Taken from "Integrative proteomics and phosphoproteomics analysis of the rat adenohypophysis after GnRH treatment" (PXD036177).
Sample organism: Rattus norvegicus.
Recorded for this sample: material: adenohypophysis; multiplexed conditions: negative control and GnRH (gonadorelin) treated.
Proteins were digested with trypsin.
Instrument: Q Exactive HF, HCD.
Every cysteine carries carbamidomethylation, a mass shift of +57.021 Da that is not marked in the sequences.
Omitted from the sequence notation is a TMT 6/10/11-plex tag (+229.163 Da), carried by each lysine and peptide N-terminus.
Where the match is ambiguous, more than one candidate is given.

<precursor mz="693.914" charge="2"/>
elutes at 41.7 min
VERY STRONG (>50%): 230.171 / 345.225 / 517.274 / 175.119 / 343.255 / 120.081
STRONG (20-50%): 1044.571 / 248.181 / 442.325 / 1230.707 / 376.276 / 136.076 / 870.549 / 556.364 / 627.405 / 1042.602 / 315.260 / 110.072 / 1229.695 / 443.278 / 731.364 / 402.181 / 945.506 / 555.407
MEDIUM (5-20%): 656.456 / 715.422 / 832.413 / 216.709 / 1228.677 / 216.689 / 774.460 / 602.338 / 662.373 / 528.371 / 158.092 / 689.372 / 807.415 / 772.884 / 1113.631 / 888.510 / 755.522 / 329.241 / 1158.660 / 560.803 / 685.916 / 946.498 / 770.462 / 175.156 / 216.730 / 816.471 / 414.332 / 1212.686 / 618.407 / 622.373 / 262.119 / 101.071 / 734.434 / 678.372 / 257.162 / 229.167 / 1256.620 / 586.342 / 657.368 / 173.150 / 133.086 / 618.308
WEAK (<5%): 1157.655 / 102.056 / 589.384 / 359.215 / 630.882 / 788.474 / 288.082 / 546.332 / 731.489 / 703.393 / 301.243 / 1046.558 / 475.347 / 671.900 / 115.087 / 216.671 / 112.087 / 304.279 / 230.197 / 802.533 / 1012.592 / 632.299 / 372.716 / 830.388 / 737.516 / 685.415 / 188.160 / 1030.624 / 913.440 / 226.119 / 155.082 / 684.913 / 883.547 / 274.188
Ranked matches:
1) IVLTVDGDAVR (prob. 0.99)
Intensity explained: 48%; Bond coverage: 9 of 10; Observed mass: 1385.813 Da; Order not shown by the fragments: G7-D8
Peaks accounted for:
- 175.119: y1
- 274.188: y2
- 345.225: y3
- 517.274: y5
- 632.299: y6
- 731.364: y7
- 832.413: y8
- 945.506: y9
- 1044.571: y10
- 343.255: b1
- 442.325: b2
- 555.407: b3
- 656.456: b4
- 755.522: b5
- 870.549: b6
- 1042.602: b8
- 1113.631: b9
- 158.092: y1-NH3
- 257.162: y2-NH3
- 737.516: b5-H2O
- 315.260: a1
- 414.332: a2
- 684.913: precursor-H2O(2+)
- 288.082: DGD internal
- 112.087: imm. R-NH3
- 230.171: intact tag
- 685.415: precursor-H2O(2+) 13C